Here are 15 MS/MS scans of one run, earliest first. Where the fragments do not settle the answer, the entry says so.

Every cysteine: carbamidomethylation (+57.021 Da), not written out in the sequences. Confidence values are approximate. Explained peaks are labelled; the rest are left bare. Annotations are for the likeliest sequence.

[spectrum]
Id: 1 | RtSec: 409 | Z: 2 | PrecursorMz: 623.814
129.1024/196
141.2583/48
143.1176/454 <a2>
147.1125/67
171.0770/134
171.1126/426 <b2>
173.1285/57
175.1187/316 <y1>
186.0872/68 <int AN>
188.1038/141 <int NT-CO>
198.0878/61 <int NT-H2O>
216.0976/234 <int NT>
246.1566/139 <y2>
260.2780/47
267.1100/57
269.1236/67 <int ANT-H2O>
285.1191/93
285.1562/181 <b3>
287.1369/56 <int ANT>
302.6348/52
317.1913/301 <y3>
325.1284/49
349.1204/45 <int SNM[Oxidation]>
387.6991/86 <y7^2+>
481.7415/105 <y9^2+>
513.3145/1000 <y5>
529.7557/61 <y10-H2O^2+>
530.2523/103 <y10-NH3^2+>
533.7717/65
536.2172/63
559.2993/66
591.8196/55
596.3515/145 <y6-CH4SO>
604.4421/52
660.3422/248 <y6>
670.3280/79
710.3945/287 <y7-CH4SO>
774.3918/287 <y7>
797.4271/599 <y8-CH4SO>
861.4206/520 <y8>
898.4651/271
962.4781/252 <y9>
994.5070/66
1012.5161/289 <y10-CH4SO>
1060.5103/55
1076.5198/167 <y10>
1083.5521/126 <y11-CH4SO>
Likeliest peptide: VANTSNM[Oxidation]PVAAR (confidence 99%)
Bonds covered: 9 of 11
Order taken from the database: V1-A2, P8-V9

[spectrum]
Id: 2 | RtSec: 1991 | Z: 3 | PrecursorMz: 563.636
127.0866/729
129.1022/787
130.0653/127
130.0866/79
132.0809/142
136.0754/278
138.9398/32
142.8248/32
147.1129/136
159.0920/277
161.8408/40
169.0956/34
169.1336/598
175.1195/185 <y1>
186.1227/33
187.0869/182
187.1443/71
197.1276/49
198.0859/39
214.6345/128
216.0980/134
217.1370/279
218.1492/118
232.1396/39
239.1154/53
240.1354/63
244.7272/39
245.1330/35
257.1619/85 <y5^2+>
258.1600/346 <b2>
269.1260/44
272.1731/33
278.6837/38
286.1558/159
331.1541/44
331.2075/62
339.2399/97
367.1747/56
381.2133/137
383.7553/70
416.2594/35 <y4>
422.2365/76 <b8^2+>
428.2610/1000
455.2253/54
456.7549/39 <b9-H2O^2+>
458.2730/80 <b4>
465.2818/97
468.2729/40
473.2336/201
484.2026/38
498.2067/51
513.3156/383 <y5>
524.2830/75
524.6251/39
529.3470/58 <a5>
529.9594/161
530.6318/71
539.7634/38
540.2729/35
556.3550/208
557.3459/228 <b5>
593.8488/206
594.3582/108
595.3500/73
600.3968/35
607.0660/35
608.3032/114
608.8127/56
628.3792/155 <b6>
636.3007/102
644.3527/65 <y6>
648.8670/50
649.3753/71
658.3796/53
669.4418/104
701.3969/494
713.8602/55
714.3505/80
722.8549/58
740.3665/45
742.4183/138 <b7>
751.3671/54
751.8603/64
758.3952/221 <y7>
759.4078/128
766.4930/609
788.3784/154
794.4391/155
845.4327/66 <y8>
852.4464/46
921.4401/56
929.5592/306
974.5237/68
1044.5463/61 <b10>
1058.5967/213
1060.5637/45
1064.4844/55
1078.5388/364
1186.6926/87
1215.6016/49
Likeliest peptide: RTSLVANTSNMPVAAR selected as M+1 (confidence 99%)
Bonds covered: 11 of 15
Order taken from the database: R1-T2, S3-L4, V13-A15

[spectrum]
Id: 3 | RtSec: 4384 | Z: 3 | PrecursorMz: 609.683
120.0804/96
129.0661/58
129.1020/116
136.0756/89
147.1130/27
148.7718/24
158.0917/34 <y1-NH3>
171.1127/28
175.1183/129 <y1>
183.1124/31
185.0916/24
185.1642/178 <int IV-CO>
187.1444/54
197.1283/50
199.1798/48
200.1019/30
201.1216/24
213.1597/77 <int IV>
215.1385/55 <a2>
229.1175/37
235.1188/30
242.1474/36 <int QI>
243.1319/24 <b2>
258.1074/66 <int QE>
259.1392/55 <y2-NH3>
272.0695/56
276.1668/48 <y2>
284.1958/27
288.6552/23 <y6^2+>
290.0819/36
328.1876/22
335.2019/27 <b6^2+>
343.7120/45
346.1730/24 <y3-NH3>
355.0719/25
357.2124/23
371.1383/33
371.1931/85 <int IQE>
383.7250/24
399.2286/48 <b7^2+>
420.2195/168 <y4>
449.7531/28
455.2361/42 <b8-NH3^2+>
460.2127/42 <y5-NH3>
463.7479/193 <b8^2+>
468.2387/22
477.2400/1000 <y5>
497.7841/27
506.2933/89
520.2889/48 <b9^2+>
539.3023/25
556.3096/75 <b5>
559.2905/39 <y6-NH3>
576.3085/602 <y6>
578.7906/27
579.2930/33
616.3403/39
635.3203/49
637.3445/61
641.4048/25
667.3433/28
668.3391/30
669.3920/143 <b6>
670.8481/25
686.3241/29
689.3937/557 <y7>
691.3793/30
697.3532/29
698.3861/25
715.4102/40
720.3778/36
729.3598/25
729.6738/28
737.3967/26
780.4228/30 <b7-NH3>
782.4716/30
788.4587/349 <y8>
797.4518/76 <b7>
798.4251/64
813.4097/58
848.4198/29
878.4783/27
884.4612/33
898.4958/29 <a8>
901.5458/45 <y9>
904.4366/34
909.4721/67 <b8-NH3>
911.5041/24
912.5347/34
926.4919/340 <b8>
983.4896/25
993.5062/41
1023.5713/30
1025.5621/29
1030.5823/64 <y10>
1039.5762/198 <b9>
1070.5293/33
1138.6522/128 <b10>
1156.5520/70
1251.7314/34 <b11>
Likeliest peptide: LD[Methyl]KGQIQEIVLVGGSTR (confidence 60%); else LDK[Methyl]GQIQEIVLVGGSTR (confidence 20%)
These differ only in where the modification sits.

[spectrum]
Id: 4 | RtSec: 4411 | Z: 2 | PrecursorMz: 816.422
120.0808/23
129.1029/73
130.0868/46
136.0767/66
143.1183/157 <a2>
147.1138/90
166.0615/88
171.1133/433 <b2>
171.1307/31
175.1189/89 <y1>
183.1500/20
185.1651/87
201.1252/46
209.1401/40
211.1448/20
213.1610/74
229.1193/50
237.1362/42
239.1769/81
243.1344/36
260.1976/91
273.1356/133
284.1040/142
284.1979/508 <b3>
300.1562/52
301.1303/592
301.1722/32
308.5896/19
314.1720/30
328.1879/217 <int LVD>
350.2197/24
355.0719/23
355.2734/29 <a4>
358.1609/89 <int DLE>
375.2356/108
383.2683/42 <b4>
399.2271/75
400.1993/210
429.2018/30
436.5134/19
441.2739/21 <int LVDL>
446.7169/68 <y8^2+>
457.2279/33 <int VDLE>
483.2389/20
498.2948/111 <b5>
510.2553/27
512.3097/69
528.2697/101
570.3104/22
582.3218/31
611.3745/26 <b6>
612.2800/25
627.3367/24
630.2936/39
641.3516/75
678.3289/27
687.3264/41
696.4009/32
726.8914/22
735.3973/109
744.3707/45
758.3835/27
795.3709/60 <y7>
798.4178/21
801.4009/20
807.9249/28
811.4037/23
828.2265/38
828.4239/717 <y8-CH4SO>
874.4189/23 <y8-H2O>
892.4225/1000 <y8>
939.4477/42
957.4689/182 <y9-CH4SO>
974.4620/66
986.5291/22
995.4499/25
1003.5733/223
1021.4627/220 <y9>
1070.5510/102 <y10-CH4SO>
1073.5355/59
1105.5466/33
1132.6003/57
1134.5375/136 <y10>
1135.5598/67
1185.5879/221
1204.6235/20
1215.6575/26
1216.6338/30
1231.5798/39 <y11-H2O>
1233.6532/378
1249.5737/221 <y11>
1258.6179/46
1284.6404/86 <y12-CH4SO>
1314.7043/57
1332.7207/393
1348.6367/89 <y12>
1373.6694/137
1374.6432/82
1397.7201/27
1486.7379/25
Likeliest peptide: AVLVDLEPGTM[Oxidation]D[Methyl]SVR (confidence 80%)

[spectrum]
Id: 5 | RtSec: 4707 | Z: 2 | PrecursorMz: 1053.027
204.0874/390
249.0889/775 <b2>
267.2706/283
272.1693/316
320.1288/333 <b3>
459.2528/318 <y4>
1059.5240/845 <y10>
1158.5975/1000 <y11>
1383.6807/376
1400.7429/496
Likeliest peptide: M[Oxidation]TAGTN[Deamidated]IQIVGDDLTVTNPK (confidence 70%); else M[Oxidation]TAGTNIQ[Deamidated]IVGDDLTVTNPK (confidence 15%)

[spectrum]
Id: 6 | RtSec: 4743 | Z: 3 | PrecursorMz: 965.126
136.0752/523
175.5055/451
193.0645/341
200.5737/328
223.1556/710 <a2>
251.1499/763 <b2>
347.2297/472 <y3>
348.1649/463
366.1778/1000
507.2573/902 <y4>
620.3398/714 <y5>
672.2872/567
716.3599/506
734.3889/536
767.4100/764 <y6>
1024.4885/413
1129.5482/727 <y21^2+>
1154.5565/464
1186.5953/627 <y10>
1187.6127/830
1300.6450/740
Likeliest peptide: HLEPGTLSMANAGPNTN[Deamidated]GSQFFICTVK selected as M+1 (confidence 40%); else HLEPGTLSMAN[Deamidated]AGPNTNGSQFFICTVK selected as M+1 (confidence 30%); else HLEPGTLSMANAGPN[Deamidated]TNGSQFFICTVK selected as M+1 (confidence 20%)

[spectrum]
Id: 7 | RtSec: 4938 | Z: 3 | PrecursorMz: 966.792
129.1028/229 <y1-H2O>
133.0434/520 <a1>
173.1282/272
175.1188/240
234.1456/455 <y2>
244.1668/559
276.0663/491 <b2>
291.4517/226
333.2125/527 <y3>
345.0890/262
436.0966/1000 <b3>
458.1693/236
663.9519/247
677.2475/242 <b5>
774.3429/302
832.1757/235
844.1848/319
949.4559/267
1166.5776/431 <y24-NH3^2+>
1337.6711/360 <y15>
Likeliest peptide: CDCLQGFQLTHSLGGGTGSGM[Oxidation]GTLIVSK selected as M+1 (confidence 30%); else CDCLQGFQLTHSLGGGTGSGM[Oxidation]GTLLVSK selected as M+1 (confidence 30%)
Mass alone cannot separate the I and L versions.

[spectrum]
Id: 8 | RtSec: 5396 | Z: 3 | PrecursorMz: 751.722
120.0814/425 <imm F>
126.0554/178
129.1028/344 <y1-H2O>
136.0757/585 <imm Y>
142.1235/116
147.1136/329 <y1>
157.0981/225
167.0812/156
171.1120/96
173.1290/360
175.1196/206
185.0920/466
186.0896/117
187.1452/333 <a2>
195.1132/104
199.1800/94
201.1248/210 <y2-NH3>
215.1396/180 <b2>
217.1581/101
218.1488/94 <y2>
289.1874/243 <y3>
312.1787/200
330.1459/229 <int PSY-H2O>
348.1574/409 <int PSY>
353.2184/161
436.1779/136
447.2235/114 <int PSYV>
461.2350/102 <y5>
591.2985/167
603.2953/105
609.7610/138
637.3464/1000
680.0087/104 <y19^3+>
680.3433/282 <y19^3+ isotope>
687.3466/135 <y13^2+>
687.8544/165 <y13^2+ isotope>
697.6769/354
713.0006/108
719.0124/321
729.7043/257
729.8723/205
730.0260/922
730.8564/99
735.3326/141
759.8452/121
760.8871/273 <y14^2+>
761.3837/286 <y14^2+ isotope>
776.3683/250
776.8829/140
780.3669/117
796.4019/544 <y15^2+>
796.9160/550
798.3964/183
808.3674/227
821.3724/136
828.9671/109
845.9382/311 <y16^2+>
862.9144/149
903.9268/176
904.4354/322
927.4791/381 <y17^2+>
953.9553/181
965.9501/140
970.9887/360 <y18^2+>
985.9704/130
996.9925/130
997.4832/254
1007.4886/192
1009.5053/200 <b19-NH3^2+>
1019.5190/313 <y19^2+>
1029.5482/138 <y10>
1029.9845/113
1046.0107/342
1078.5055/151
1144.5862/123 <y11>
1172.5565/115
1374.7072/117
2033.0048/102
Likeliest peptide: ITPSYVAFTQDGERLIGDAAK selected as M+1 (confidence 99%)
Bonds covered: 13 of 20
Order taken from the database: I1-T2, T9-Q10, G12-I16, G17-D18

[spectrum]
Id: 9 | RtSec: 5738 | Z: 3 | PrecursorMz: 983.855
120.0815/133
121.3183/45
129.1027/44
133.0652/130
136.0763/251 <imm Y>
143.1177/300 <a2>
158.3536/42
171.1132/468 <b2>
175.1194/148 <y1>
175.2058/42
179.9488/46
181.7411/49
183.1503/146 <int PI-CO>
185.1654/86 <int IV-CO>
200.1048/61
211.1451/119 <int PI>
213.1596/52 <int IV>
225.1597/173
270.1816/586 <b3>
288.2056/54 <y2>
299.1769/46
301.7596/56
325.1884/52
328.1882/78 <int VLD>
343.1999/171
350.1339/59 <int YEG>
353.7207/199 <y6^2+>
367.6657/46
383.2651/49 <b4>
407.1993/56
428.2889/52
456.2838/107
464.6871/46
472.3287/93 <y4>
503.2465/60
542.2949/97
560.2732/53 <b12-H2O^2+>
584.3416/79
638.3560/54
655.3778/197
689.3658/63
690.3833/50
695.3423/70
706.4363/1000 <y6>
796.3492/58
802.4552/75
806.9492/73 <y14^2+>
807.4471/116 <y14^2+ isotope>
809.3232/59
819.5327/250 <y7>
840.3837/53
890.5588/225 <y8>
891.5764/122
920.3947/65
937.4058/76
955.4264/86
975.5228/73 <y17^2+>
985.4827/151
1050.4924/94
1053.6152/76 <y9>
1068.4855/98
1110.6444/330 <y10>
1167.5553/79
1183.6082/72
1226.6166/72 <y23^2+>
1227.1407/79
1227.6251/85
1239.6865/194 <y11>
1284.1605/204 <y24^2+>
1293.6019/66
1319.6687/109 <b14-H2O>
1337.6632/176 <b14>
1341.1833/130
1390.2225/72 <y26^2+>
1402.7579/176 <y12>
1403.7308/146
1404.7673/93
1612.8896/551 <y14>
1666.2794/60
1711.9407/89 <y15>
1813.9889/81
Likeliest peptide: GIVLDSGDGVSHTVPIYEGYALPHAILR (confidence 99%)
Bonds covered: 17 of 27
Order taken from the database: G1-I2, S6-S11, H12-T13, P15-I16, P23-H24, A25-I26

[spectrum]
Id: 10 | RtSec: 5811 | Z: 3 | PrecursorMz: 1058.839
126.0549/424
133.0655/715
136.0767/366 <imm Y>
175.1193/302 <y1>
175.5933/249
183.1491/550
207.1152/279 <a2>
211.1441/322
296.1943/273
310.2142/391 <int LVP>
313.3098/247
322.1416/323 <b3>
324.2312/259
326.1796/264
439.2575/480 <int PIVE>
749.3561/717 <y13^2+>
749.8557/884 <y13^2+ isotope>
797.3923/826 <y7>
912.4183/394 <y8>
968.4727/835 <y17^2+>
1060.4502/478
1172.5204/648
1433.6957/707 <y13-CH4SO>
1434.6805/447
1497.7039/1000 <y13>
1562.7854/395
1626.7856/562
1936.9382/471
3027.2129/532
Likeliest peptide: YASICQMN[Deamidated]GLVPIVEPEVLM[Oxidation]DGAHDLER selected as M+1 (confidence 80%); else YASICQ[Deamidated]MNGLVPIVEPEVLM[Oxidation]DGAHDLER selected as M+1 (confidence 5%)

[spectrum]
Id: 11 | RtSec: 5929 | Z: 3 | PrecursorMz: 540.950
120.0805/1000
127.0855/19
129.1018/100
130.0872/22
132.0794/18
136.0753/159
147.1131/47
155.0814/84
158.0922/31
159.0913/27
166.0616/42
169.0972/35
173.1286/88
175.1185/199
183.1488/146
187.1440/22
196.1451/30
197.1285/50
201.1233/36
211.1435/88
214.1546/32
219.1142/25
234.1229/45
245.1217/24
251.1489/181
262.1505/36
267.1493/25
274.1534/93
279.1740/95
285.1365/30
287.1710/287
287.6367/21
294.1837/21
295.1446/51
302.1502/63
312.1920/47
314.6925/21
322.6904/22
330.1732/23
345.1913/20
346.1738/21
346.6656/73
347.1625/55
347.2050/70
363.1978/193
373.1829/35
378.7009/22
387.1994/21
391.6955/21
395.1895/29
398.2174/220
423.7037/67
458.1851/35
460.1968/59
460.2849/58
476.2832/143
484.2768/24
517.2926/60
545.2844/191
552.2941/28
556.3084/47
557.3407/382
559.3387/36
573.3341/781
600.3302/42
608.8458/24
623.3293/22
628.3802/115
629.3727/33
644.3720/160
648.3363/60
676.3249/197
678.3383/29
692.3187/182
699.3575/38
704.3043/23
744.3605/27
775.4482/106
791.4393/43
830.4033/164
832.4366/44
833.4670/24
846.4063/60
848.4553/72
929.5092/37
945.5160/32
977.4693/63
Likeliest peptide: no peptide assigned

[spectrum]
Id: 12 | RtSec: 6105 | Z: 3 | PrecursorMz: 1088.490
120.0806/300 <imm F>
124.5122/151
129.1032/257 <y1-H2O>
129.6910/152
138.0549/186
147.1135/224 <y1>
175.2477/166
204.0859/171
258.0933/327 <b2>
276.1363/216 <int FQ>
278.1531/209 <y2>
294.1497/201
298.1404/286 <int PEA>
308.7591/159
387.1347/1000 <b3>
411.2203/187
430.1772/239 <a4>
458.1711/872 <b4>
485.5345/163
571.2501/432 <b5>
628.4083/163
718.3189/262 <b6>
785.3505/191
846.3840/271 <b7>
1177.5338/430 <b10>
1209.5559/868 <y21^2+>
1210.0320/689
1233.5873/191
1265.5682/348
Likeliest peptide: CPEALFQPSFLGM[Oxidation]ESCGLHETTYNSIMK (confidence 40%); else CPEALFQPSFLGMESCGLHETTYNSIM[Oxidation]K (confidence 35%); else CPEALFQPSFLGMESCGLH[Oxidation]ETTYNSIMK (confidence 5%)
These differ only in where the modification sits.

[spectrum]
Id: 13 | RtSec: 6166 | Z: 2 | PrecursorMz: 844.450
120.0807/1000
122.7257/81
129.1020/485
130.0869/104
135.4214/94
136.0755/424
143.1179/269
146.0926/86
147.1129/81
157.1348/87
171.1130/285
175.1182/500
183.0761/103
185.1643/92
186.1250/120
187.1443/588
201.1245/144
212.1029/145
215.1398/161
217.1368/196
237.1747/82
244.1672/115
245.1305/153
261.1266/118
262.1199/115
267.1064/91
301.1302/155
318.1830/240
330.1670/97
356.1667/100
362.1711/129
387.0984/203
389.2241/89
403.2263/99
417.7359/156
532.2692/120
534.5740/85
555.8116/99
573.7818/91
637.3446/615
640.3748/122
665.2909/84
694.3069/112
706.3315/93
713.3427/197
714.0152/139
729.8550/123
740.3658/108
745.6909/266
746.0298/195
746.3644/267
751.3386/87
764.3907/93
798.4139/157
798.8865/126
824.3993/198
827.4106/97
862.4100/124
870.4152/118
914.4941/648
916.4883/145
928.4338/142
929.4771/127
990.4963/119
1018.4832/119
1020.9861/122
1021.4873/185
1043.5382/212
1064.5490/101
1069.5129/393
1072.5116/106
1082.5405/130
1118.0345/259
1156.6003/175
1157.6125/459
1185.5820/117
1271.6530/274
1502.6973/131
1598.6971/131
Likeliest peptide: not identified

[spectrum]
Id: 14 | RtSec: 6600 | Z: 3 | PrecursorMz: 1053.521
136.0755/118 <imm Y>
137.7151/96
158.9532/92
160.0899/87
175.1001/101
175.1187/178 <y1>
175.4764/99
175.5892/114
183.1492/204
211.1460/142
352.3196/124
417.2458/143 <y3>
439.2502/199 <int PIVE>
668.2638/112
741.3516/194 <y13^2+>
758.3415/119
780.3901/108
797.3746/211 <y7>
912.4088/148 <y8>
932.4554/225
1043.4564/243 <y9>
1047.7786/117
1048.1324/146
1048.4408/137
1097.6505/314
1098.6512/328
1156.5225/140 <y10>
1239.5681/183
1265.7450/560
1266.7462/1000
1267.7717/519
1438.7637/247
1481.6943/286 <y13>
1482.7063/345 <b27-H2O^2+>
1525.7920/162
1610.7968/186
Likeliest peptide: YASICQMNGLVPIVEPEVLMDGAHDLER selected as M+2 (confidence 75%); else YASICQMN[Deamidated]GLVPIVEPEVLMDGAHDLER selected as M+1 (confidence 15%)
The extra dalton could be deamidation or an isotope peak.

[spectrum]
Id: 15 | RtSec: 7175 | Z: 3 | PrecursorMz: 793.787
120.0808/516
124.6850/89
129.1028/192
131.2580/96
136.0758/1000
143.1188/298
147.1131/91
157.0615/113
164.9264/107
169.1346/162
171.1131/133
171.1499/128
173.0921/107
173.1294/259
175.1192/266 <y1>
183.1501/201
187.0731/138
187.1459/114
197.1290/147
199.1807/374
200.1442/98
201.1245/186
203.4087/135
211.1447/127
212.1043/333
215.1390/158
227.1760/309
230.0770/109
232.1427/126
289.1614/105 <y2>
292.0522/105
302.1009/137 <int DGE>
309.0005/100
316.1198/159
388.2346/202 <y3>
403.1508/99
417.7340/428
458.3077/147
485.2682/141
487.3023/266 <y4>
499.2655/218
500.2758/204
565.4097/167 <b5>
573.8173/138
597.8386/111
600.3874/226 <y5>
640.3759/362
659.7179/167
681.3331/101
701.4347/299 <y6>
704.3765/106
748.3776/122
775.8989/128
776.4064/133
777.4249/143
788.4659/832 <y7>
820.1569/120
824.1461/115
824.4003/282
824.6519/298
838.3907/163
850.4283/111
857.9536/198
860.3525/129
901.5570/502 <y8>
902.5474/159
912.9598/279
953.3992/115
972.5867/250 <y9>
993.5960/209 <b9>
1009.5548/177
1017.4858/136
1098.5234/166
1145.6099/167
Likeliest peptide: K[Methyl]PLVIIAEDIDGEALSTLVVNR (confidence 60%); else KPLVIIAED[Methyl]IDGEALSTLVVNR (confidence 15%); else KPLVIIAE[Methyl]DIDGEALSTLVVNR (confidence 10%)
These differ only in where the modification sits.

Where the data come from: The peptides come from proteins digested with trypsin. The mass spectrometer used for acquisition was Q Exactive HF.